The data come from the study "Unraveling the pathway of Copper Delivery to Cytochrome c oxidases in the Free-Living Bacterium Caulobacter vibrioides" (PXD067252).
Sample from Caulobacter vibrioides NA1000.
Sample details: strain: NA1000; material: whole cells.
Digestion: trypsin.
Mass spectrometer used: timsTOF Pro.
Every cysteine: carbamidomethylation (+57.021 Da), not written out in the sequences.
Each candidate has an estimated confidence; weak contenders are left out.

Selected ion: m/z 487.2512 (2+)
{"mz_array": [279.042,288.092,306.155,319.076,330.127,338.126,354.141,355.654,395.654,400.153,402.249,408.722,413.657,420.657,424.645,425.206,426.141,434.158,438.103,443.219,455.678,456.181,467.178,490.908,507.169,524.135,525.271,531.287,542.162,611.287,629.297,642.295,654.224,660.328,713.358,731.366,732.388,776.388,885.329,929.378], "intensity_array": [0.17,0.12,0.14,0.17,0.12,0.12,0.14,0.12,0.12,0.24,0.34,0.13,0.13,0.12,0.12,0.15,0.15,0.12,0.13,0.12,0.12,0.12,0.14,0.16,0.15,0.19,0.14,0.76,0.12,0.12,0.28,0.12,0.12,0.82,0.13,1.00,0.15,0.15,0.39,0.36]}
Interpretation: ELAEEAGVR (0.99)
Formula: C40H68N12O16 | Backbone bonds with an ion: 4 of 8 | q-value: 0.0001 | Source protein: Phosphohydrolase, MutT-nudix family (CCNA_00423, A0A0H3C5V5) | Location: 71-79 | Taxon: Caulobacter vibrioides | Observed mass: 972.488 Da | Residues the ladder does not order: E1-L2, A6-R9
Annotation:
402.249: y4
531.287: y5
660.328: y6
731.366: y7
443.219: b4
713.358: y7-H2O
425.206: b4-H2O
330.127: int. AEE